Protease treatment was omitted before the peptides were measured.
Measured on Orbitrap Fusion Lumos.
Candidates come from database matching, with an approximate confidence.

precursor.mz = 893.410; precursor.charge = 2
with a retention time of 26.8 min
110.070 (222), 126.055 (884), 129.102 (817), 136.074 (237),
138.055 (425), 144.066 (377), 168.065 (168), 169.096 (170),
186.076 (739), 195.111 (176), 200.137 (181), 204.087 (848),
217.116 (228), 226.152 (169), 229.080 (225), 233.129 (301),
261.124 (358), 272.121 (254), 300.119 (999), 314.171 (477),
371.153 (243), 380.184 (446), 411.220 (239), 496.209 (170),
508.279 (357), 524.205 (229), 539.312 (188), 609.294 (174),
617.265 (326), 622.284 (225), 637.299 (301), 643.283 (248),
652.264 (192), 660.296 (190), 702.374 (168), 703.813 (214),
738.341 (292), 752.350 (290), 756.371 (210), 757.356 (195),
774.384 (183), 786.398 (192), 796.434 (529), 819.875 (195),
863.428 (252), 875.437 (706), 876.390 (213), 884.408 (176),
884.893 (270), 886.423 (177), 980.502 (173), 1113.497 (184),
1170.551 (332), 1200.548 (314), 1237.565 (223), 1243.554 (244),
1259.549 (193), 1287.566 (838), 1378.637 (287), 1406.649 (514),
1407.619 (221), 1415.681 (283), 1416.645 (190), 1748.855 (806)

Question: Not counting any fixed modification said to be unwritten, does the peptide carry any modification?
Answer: Yes, report acetylation on the N-terminus.

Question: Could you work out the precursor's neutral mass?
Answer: 1784.805 Da = 2 × (m/z − 1.00728).

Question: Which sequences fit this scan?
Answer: (+42.01)-ADAAKSSGRPMEYPYT (prob. 0.99)

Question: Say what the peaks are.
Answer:
- 136.07: immonium Y
- 229.08: b2
- 272.12: a3
- 300.12: b3
- 371.15: b4
- 380.18: y3
- 622.28: b12++
- 703.81: b13++
- 752.35: b14++
- 884.41: parent-H2O++
- 884.89: parent-NH3++
- 886.42: b9
- 1113.50: y9
- 1200.55: y10
- 1243.55: b12
- 1287.57: y11
- 1378.64: a13
- 1406.65: b13
- 1415.68: y12

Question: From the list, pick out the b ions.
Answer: b2, b3, b4, b9, b12, b13 and b14.

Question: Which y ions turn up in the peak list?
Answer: y3, y9, y10, y11 and y12.

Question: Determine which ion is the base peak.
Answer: The peak at m/z 300.119 is assigned to b3, which represents the first 3 residues (ADA), charge 1+.